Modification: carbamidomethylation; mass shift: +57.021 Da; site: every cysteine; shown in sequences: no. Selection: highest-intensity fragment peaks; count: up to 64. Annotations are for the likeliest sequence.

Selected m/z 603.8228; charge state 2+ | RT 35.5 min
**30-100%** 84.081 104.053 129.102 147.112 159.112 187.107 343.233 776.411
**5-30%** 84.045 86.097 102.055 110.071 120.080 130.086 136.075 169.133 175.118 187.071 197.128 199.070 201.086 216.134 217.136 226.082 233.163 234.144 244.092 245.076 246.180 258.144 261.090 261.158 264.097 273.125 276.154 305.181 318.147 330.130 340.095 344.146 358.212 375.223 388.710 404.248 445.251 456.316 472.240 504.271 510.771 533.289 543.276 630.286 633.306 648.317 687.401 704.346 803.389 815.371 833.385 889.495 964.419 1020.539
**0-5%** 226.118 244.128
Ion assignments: 84.05 (Imm-E-H2O); 84.08 (Imm-K-NH3); 86.10 (Imm-L/I); 102.06 (Imm-E); 104.05 (Imm-M); 129.10 (y1-H2O); 130.09 (y1-NH3); 147.11 (y1); 159.11 (a2); 187.11 (b2); 216.13 (y2-H2O); 234.14 (y2); 244.13 (internal-KD); 245.08 (internal-DE); 258.14 (y5-H2O(2+)); 305.18 (y3); 318.15 (b3); 344.15 (internal-DEV); 388.71 (y7(2+)); 404.25 (y4); 445.25 (y8(2+)); 472.24 (internal-KDEV); 510.77 (y9(2+)); 533.29 (y5); 648.32 (y6); 776.41 (y7); 803.39 (b7); 889.50 (y8); 1020.54 (y9)
Sequence: SVMIKDEVASK
Confidence: very strong, 99%
Other candidates: none found
PTMs: none
Chemical formula: C51H91N13O18S
Share of listed intensity explained: 61%
Protein match: pyruvate carboxylase (MEDL_25754, A0A8S3RTJ0)
Species: Mytilus edulis
Precursor neutral mass: 1205.631 Da
Stretches of unproven order: S1-V2

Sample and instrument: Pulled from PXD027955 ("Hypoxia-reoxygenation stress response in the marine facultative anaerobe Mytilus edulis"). The material is from Mytilus edulis. Sample conditions: material: digestive gland mitochondria; extract: phosphoprotein enrichment; treatment: normoxic control. Protein cleavage by trypsin. The mass spectrometer used for acquisition was Q Exactive.